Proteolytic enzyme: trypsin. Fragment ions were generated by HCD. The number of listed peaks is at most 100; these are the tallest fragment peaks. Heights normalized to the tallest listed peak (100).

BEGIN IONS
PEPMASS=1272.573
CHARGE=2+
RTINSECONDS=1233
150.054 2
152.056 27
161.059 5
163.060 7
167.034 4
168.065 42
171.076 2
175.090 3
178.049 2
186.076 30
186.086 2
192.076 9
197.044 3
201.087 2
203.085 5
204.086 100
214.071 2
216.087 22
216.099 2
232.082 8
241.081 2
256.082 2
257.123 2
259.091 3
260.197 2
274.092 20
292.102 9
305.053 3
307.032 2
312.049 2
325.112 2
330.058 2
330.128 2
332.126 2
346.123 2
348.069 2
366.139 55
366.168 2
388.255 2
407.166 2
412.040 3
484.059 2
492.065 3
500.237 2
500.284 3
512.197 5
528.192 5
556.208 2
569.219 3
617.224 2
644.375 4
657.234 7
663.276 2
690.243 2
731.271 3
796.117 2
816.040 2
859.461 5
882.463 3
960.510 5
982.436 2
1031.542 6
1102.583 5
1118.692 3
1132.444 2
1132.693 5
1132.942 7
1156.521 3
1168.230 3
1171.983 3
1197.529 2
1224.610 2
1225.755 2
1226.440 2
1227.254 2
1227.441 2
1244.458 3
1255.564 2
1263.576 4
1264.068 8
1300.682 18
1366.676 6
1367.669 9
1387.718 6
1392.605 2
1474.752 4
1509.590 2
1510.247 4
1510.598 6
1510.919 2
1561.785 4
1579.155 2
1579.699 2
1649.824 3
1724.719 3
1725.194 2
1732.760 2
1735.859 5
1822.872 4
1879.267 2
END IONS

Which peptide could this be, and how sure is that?
1. MAEESSSSSSSSSPTAATSQQQQLK | 0.99

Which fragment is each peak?
* 175.09 = a2
* 203.09 = b2
* 260.20 = y2
* 332.13 = b3
* 388.26 = y3
* 617.22 = b6-H2O
* 644.38 = y5
* 859.46 = y7
* 960.51 = y8
* 1031.54 = y9
* 1102.58 = y10
* 1226.44 = b13-H2O
* 1227.44 = b13-H2O M+1
* 1244.46 = b13
* 1263.58 = prec-H2O++
* 1264.07 = prec-NH3++
* 1300.68 = y12
* 1387.72 = y13
* 1474.75 = y14
* 1561.79 = y15
* 1735.86 = y17
* 1822.87 = y18

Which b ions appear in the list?
b2, b3 and b13.

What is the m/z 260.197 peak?
The signal at m/z 260.197 corresponds to y2, namely the last 2 residues (LK), charge 1+.

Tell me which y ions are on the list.
y2, y3, y5, y7, y8, y9, y10, y12, y13, y14, y15, y17 and y18.